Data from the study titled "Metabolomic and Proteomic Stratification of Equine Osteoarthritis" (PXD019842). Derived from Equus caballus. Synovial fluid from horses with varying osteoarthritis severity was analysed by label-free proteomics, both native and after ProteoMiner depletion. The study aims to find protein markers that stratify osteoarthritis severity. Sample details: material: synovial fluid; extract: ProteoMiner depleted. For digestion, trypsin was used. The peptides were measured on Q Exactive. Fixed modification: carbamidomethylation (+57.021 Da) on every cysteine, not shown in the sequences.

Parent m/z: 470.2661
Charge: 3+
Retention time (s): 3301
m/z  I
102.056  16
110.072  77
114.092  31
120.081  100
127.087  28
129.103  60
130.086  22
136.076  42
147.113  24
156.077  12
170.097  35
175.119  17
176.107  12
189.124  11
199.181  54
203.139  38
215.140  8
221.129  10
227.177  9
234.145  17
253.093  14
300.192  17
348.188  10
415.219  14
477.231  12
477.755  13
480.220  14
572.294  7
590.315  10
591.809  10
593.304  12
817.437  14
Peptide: LILDHNLLENSK
Est. probability: 99%
PTMs: none
Share of listed intensity explained: 47%
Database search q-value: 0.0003
Annotated peaks: {"147.113": "y1", "234.145": "y2", "348.188": "y3", "477.231": "y4", "590.315": "y5", "817.437": "y7", "477.755": "y8²⁺", "591.809": "y10²⁺", "227.177": "b2", "129.103": "y1-H2O", "130.086": "y1-NH3", "199.181": "a2", "480.220": "int LDHN", "102.056": "imm E", "110.072": "imm H"}